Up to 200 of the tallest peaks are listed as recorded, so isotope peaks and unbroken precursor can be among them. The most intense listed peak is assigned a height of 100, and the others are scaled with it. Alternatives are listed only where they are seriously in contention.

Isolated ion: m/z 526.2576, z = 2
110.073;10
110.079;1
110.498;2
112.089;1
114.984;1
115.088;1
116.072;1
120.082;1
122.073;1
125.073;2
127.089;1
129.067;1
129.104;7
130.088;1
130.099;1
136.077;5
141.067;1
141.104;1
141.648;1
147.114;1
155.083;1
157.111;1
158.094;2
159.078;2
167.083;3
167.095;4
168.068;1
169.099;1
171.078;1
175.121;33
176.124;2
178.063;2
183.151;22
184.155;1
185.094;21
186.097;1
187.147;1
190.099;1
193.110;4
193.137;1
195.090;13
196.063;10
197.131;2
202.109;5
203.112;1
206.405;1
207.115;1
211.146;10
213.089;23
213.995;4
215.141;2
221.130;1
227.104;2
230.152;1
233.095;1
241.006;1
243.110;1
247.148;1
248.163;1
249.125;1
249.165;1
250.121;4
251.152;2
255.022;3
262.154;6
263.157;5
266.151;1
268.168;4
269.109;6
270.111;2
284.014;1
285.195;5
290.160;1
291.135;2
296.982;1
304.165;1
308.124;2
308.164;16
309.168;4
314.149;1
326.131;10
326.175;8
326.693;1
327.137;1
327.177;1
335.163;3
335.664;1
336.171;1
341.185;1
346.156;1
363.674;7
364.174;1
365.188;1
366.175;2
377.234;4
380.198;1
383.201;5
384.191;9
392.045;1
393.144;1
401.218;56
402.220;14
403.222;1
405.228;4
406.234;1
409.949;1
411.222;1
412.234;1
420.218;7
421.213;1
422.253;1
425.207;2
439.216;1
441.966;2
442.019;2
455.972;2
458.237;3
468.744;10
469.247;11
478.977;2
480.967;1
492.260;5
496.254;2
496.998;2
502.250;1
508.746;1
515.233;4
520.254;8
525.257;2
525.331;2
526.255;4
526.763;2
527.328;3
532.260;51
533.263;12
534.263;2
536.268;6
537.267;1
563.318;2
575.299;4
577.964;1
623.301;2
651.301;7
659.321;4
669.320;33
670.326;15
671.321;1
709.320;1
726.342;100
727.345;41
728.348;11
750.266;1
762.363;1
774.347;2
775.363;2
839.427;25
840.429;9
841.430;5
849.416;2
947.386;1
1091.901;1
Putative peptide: DPLGHMPER, 99%
Explained intensity: 79%
Bonds covered: 8 of 8
Species: Homo sapiens
Interpreted peaks:
175.12	y1
304.17	y2
401.22	y3
532.26	y4
669.32	y5
335.16	y5(2+)
726.34	y6
363.67	y6(2+)
839.43	y7
420.22	y7(2+)
468.74	y8(2+)
213.09	b2
326.18	b3
383.20	b4
520.25	b5
651.30	b6
157.11	y1-H2O
158.09	y1-NH3
384.19	y3-NH3
515.23	y4-NH3
709.32	y6-NH3
308.16	b3-H2O
365.19	b4-H2O
502.25	b5-H2O
185.09	a2
492.26	a5
623.30	a6
526.26	parent(2+)
167.10	int(GH-CO)
183.15	int(PL-CO)
195.09	int(GH)
211.15	int(PL)
227.10	int(PE)
268.17	int(PLG)
269.11	int(HM)
326.13	int(GHM)
405.23	int(PLGH)
439.22	int(LGHM)
536.27	int(PLGHM)
110.07	immonium H
112.09	immonium R-NH3
176.12	y1+i
184.16	int(PL-CO)+i
186.10	a2+i
270.11	int(HM)+i
309.17	b3-H2O+i
327.14	int(GHM)+i
327.18	b3+i
335.66	y5(2+)+i
364.17	y6(2+)+i
402.22	y3+i
403.22	y3+2i
406.23	int(PLGH)+i
469.25	y8(2+)+i
533.26	y4+i
534.26	y4+2i
537.27	int(PLGHM)+i
670.33	y5+i
727.35	y6+i
728.35	y6+2i
840.43	y7+i
841.43	y7+2i

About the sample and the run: The analysed material came from Homo sapiens. These are HCD spectra.